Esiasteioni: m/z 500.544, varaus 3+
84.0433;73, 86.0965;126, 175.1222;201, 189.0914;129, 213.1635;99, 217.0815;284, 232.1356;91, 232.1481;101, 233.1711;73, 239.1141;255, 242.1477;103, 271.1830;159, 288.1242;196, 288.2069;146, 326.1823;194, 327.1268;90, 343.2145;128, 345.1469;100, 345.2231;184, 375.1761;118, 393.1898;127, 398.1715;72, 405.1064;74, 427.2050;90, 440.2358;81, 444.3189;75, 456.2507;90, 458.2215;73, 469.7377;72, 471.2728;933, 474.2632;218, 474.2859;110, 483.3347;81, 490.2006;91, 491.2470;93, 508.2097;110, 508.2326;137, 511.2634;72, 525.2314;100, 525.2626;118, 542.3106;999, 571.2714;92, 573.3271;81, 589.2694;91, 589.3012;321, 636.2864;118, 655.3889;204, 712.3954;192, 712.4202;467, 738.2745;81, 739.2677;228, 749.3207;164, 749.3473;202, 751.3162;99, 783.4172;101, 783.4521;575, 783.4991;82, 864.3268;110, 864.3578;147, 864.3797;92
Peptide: HTPGDQDC[+57.0215]DELGR (99%)
Modifications: carbamidomethylation on C8
Elemental formula: C58H90N20O25S
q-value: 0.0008
Taxon: Homo sapiens
Observed mass: 1498.610 Da
Assigned peaks: {"imm(E-H2O)": 84.0433, "imm(L/I)": 86.0965, "y1": 175.1222, "b2": 239.1141, "y3": 345.2231, "b4-H2O": 375.1761, "b4": 393.1898, "internal C[+57.0215]DE": 405.1064, "y4-H2O": 456.2507, "y4": 474.2632, "b5-H2O": 490.2006, "b5": 508.2097, "y5": 589.3012, "y6": 749.3207, "y7": 864.3578}

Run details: The biological material was derived from Homo sapiens. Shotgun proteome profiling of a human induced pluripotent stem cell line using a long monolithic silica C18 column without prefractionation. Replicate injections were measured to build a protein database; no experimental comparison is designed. Sample details: material: induced pluripotent stem cells; strain: 32R1-P32. Proteins were subjected to digestion with trypsin. These spectra were measured on TripleTOF 5600.